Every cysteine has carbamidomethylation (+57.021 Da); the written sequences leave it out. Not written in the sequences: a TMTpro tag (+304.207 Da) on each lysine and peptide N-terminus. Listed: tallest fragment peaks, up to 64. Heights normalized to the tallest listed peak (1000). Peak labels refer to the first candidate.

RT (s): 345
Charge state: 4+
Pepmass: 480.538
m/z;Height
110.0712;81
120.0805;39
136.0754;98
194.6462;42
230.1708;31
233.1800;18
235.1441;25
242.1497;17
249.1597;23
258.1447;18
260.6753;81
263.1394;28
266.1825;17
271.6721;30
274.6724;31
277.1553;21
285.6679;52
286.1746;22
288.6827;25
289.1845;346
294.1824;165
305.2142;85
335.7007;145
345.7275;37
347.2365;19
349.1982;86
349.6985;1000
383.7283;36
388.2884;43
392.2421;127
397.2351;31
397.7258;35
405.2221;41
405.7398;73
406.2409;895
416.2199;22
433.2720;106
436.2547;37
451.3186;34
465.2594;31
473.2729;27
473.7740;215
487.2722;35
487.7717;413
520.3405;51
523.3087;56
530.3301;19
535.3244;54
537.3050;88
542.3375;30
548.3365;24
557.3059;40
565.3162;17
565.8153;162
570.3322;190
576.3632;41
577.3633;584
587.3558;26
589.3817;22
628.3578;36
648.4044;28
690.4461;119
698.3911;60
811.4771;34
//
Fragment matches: immonium H 110.0712, immonium Y 136.0754, int. YV-CO 235.1441, int. QL 242.1497, y2 2+ 260.6753, int. YV 263.1394, b2-NH3 2+ 277.1553, b2 2+ 285.6679, y3 2+ 289.1845, cleaved tag 305.2142, y4 2+ 345.7275, b3 2+ 349.6985, b4-H2O 2+ 397.2351, b4-NH3 2+ 397.7258, b4 2+ 406.2409, b1 433.2720, y1 451.3186, b5 2+ 487.7717, y2 520.3405, b6 2+ 537.3050, a2 542.3375, b7-NH3 2+ 557.3059, b7 2+ 565.8153, b2 570.3322, y3 577.3633, y4 690.4461, b3 698.3911, b4 811.4771
Assignment: QHQLYVGVLGS(-18.01)K (prob. 90%)
PTMs: dehydration on S11
Intensity explained: 73%
Bonds covered: 11 of 11
Organism: Homo sapiens
Residues whose order the peaks leave open: none

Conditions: The sample analysed here came from Homo sapiens. Protease for the digest: trypsin. The instrument in this experiment was Orbitrap Astral; ions were fragmented by HCD.